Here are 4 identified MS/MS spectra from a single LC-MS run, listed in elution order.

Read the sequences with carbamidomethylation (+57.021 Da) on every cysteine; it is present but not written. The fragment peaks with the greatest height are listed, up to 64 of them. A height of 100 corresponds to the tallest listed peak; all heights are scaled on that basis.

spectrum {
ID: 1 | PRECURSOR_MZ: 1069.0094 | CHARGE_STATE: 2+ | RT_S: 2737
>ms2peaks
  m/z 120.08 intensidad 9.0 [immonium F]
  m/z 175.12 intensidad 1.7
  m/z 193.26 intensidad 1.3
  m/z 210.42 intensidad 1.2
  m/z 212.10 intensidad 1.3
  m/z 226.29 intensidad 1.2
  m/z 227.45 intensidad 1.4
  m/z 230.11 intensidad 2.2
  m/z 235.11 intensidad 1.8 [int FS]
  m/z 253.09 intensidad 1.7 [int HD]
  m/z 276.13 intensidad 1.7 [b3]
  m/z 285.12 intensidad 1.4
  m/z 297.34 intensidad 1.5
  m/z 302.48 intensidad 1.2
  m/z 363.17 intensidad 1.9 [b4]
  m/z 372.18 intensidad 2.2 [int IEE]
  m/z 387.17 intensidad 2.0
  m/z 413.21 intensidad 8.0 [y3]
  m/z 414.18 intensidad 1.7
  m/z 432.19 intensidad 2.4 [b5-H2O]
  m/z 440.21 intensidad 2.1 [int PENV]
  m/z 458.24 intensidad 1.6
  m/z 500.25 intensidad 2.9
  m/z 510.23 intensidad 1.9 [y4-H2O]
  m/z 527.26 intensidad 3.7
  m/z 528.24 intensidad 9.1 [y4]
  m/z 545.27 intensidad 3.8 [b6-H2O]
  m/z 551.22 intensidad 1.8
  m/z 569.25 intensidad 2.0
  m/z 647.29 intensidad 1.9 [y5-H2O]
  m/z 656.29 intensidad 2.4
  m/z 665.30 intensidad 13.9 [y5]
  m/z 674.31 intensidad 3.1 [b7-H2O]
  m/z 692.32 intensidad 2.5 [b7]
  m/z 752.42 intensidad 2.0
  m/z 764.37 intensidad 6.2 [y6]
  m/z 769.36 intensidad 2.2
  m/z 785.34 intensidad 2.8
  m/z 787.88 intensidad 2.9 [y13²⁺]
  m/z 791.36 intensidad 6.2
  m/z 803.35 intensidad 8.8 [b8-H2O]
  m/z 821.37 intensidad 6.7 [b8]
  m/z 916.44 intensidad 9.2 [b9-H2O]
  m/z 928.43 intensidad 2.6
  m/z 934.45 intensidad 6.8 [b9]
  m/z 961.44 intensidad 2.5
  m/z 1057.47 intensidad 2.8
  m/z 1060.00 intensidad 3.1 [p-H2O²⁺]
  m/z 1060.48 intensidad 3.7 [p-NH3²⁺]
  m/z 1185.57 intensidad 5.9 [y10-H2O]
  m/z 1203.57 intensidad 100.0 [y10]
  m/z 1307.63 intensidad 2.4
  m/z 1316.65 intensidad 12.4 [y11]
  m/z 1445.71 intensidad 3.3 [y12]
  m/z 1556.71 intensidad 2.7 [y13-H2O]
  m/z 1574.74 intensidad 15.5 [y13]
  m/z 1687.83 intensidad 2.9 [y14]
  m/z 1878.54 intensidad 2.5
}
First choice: GAFSSIEEIPENVVHDHEK
Confidence: 0.99
Other contenders: nothing close
Matched intensity: 82% | From protein: Carbohydrate sulfotransferase 10 (CHST10, O43529) | Location: 143-161 | Precursor neutral mass: 2136.004 Da

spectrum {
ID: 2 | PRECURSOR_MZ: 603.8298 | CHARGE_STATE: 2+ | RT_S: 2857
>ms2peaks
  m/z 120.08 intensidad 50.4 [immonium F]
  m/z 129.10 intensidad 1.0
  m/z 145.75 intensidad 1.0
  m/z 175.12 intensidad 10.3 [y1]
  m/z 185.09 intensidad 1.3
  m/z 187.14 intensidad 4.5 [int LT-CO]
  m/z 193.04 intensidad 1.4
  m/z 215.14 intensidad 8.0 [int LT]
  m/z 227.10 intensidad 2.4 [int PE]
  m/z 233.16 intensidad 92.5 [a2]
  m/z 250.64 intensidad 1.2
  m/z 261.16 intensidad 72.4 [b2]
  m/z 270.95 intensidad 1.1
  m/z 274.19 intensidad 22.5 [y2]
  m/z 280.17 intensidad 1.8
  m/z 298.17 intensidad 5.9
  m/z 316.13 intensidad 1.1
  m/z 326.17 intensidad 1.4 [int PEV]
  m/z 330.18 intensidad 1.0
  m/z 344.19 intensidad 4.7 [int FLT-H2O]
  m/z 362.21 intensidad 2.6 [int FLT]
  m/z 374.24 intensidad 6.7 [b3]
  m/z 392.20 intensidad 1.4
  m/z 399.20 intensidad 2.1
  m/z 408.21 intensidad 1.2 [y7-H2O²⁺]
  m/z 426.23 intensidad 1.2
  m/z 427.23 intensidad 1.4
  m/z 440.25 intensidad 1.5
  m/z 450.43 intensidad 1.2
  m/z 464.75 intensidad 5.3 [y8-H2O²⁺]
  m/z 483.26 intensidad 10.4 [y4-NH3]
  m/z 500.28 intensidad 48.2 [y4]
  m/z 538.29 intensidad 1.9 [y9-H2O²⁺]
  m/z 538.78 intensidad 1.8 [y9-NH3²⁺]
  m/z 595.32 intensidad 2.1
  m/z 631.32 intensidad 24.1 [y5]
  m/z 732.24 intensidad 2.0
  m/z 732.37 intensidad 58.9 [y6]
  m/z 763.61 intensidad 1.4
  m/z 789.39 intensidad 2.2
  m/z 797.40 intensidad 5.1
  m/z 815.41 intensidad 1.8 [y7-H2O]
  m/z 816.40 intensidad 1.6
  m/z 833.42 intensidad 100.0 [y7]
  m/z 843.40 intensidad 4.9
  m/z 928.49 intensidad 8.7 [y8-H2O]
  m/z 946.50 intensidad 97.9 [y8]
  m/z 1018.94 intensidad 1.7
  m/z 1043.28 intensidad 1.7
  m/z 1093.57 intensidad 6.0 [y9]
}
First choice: LFLTTMPEVR
Confidence: 0.99
Other contenders: nothing close
Matched intensity: 93% | From protein: Carbohydrate sulfotransferase 10 (CHST10, O43529) | Location: 42-51 | Precursor neutral mass: 1205.645 Da

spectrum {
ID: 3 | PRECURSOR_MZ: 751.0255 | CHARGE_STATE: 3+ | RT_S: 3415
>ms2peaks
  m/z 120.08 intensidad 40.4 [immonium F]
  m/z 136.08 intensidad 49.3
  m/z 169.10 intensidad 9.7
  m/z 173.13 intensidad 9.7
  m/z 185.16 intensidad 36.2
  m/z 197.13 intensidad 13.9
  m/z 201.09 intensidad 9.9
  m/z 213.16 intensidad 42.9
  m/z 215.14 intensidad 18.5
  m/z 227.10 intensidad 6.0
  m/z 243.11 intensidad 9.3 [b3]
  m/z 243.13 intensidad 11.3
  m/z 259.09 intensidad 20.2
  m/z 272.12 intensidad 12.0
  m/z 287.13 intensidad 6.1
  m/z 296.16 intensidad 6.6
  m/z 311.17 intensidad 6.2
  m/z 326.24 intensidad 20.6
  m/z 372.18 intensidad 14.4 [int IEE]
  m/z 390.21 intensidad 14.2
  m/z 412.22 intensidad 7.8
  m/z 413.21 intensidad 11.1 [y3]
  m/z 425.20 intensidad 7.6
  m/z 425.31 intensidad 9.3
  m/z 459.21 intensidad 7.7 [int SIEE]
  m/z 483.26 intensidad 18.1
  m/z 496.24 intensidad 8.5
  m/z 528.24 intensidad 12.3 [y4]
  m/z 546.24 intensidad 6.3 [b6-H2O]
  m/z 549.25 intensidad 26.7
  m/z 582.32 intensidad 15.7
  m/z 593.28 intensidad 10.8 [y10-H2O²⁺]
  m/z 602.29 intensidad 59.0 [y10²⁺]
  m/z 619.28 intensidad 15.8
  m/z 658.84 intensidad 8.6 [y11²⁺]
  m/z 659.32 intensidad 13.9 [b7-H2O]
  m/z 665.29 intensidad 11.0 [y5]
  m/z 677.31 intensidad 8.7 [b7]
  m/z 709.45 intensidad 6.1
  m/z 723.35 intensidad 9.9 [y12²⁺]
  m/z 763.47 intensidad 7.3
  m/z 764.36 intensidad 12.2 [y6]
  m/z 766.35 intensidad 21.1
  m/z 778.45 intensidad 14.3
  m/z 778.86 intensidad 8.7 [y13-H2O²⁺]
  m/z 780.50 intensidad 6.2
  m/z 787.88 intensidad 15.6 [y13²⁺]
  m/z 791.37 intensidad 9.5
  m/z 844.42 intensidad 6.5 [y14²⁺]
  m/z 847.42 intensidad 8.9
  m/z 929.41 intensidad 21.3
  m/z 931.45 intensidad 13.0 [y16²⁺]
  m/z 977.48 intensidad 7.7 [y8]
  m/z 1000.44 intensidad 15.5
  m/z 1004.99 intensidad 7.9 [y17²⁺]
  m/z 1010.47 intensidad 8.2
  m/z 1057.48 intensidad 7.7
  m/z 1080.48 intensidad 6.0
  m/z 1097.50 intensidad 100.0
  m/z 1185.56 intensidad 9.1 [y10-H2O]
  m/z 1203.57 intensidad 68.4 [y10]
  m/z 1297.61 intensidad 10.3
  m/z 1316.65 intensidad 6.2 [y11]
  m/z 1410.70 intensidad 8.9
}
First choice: NGAFSSIEEIPENVVHDHEK
Confidence: 0.99
Other contenders: nothing close
Matched intensity: 37% | From protein: Carbohydrate sulfotransferase 10 (CHST10, O43529) | Location: 142-161 | Precursor neutral mass: 2250.055 Da

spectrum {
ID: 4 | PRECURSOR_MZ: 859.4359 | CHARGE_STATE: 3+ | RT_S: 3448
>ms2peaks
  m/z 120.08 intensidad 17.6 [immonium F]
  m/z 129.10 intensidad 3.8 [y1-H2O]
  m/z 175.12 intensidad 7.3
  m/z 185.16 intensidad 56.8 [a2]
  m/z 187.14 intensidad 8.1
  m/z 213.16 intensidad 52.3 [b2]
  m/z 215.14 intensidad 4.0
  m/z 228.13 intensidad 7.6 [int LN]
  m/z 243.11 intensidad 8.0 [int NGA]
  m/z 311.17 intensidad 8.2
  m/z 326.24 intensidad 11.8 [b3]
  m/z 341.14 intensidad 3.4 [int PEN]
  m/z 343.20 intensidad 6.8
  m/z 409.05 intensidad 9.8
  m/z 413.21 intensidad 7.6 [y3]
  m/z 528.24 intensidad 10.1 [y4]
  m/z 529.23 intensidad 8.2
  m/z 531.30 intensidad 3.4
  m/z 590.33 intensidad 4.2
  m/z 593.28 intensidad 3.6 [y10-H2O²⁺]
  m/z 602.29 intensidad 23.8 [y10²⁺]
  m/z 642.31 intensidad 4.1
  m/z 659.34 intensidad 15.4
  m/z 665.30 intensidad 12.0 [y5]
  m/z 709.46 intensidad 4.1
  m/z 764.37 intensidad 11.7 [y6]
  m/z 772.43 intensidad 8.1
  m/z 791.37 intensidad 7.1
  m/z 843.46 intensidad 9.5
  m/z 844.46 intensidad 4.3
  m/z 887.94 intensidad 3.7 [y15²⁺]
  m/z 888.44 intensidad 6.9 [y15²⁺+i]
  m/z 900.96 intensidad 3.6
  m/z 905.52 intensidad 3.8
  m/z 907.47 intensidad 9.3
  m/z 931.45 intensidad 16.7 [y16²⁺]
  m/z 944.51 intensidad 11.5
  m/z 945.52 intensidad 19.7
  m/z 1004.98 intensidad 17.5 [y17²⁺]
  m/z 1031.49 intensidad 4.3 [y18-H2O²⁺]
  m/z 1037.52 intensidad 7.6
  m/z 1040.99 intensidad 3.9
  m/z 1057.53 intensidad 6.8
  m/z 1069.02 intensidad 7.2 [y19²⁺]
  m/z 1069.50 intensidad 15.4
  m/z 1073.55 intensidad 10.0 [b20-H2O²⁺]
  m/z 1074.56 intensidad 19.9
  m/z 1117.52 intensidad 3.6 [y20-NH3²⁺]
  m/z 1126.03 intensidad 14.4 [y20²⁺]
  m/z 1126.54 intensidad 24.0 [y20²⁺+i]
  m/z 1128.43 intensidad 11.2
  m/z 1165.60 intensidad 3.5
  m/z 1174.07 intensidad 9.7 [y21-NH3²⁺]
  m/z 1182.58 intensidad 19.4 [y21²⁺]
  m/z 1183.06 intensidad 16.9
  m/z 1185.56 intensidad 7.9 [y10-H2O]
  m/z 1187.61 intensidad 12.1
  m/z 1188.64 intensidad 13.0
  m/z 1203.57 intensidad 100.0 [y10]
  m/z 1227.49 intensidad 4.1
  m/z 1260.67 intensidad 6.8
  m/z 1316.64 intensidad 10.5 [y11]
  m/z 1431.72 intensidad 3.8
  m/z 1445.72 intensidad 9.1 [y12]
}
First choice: IVLNGAFSSIEEIPENVVHDHEK
Confidence: 0.99
Other contenders: nothing close
Matched intensity: 63% | From protein: Carbohydrate sulfotransferase 10 (CHST10, O43529) | Location: 139-161 | Precursor neutral mass: 2575.286 Da

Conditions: Sample source (organism): Homo sapiens. Tandem mass spectra were obtained by HCD.